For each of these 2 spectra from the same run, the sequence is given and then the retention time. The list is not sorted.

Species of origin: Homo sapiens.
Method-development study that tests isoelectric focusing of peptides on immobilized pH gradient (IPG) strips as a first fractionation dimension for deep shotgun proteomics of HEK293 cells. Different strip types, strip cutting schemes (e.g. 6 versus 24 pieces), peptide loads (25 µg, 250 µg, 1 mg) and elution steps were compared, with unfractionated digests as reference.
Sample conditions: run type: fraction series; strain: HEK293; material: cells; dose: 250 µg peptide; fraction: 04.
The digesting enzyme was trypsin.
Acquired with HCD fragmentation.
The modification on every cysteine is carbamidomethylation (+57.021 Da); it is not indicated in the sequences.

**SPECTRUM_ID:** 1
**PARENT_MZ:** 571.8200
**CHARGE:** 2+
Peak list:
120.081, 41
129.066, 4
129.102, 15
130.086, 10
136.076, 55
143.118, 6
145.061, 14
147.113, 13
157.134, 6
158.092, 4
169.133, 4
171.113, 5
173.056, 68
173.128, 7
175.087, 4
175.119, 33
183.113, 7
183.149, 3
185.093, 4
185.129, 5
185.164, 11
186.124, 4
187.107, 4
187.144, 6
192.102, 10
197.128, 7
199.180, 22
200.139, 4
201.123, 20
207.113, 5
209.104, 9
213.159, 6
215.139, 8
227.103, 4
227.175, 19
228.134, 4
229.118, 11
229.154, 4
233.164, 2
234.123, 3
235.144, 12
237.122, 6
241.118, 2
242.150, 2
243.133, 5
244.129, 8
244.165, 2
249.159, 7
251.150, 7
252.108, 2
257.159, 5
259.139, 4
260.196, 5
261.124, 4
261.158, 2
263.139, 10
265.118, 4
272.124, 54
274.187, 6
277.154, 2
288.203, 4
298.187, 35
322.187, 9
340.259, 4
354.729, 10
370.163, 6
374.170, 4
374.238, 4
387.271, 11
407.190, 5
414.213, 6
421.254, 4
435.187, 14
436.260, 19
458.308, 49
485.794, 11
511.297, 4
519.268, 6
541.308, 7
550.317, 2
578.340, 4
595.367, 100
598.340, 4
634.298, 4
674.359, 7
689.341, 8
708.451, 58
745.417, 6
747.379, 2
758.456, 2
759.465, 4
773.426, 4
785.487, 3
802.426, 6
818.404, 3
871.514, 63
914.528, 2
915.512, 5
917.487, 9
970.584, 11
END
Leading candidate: (carb)-EVYLHAIVR, good
Labelled peaks:
ion	m/z
y1	175.119
y2	274.187
y3	387.271
y4	458.308
y5	595.367
y5++	298.187
y6	708.451
y6++	354.729
y7	871.514
y7++	436.260
y8	970.584
y8++	485.794
b1	173.056
b2	272.124
b3	435.187
y1-NH3	158.092
y2-NH3	257.159
y5-NH3	578.340
a1	145.061
a2	244.129
a3	407.190
internal-AI-CO	157.134
internal-AI	185.129
internal-IV-CO	185.164
internal-HA	209.104
internal-IV	213.159
internal-VY-CO	235.144
internal-YL-CO	249.159
internal-LH	251.150
internal-VY	263.139
internal-YL	277.154
internal-LHA	322.187
internal-YLH	414.213
internal-HAIV	421.254
Imm-Y	136.076
Recorded at 118.9 min

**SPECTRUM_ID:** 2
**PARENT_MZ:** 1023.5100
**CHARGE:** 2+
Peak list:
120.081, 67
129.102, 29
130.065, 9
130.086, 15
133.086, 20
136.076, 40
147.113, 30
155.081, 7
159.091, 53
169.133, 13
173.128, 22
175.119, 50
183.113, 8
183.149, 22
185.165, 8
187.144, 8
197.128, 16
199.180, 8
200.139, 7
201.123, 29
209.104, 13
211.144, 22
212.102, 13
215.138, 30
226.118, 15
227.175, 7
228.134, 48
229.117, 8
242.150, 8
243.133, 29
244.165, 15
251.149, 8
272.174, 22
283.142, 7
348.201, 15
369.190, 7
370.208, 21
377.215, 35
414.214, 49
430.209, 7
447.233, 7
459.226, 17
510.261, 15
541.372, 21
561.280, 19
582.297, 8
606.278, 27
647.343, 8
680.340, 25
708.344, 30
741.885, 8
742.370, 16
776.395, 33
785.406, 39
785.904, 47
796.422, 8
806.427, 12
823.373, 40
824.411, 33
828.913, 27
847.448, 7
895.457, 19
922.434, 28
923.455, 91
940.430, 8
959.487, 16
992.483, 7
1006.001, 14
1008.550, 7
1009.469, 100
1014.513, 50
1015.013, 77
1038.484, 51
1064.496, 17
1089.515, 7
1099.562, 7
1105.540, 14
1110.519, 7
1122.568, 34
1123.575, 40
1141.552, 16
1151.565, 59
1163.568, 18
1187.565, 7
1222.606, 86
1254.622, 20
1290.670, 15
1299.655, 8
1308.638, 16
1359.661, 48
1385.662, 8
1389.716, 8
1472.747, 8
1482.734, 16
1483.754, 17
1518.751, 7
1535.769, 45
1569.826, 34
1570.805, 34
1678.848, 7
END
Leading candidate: ELFSPLHALN(deam)FGIGGDTTR, firm
Labelled peaks:
ion	m/z
y1	175.119
y3	377.215
y6	606.278
y8	776.395
y9	923.455
y10	1038.484
y11	1151.565
y12	1222.606
y13	1359.661
y13++	680.340
y14	1472.747
y15++	785.406
y16++	828.913
b2	243.133
b8	895.457
b9	1008.550
b10	1123.575
b4-H2O	459.226
b7-H2O	806.427
a2	215.138
parent-H2O++	1014.513
parent-NH3++	1015.013
internal-PL-CO	183.149
internal-LN(deam)-CO	201.123
internal-HA	209.104
internal-PL	211.144
internal-GIG	228.134
internal-LN(deam)	229.117
internal-LH	251.149
internal-PLH	348.201
Imm-F	120.081
y15++ iso1	785.904
Recorded at 183.0 min